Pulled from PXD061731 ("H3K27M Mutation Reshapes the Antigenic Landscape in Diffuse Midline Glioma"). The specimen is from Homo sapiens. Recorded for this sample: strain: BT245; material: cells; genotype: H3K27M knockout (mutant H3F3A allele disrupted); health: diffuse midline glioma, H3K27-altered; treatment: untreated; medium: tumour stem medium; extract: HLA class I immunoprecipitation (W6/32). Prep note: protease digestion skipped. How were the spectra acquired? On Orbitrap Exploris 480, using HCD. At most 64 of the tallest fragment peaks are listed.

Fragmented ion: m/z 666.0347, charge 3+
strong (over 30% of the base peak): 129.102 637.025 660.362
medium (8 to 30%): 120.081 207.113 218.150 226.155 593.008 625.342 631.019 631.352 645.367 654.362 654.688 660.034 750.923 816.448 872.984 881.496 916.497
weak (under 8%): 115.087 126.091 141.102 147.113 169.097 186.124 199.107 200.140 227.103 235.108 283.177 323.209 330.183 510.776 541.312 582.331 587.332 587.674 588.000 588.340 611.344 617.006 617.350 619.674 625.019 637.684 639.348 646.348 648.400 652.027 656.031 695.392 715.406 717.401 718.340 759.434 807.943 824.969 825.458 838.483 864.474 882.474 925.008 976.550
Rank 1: FSLMASRARKERKSKNS
Est. probability: 90%
Formula: C83H146N30O25S; Precursor error: +1.3 ppm; Share of listed intensity explained: 40%; Backbone bonds with an ion: 7 of 16; From protein: Dehydrogenase/reductase SDR family member 7B (DHRS7B, Q6IAN0); Position in protein: 309-325; Organism: Homo sapiens; Order not shown by the fragments: L3-M4, A5-R9, K10-E11, K13-S14, K15-S17
Marked peaks:
ion	m/z
y8	976.550
y13++	759.434
y15++	881.496
y15+++	588.000
y16++	925.008
b2	235.108
b9++	510.776
b11++	639.348
b12++	717.401
b14++	824.969
y12-NH3++	715.406
y13-NH3++	750.923
y15-NH3++	872.984
y16-NH3++	916.497
b3-H2O	330.183
b14-NH3++	816.448
a2	207.113
precursor-H2O+++	660.034
precursor-NH3+++	660.362
imm. F	120.081
y15+++ isotope	588.340